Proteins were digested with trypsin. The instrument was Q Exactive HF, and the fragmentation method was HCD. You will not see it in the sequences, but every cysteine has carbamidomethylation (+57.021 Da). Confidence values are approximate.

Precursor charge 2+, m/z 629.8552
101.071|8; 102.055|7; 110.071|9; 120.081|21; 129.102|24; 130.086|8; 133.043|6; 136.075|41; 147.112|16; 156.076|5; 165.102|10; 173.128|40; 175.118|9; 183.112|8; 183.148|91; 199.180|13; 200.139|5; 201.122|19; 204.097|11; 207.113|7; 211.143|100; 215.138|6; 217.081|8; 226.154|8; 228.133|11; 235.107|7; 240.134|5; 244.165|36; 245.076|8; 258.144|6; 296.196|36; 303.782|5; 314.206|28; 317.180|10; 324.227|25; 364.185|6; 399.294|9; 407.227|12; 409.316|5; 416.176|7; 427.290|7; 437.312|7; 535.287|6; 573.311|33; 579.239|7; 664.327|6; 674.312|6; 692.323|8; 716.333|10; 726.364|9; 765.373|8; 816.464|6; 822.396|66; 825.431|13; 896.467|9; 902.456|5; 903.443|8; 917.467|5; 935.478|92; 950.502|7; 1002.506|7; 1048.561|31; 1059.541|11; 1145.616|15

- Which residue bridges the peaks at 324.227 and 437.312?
  The two peaks differ by 113.085; this matches leucine or isoleucine (L/I), residue mass 113.084.

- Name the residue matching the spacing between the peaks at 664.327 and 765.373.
  The match is threonine (T): gap 101.046, residue mass 101.048.

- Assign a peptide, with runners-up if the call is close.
  IPIIGTEQYPK (secure)

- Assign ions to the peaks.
  immonium Q 101.07, immonium E 102.06, y1-18 129.10, y1-17 130.09, immonium Y 136.08, y1 147.11, a2 183.15, b2 211.14, y2-18 226.15, y2 244.17, b3 324.23, y3 407.23, a4 409.32, internal GTEQ 416.18, b4 437.31, y4 535.29, y10(2+) 573.31, y5 664.33, y6 765.37, y7 822.40, y8-18 917.47, y8 935.48, y9 1048.56, y10 1145.62

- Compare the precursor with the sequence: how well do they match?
  A theoretical m/z of 629.8557 puts the error at -0.8 ppm.

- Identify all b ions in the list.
  b2, b3 and b4.

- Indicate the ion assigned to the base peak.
  You are looking at b2 at m/z 211.143, which corresponds to the first 2 residues (IP), charge 1+.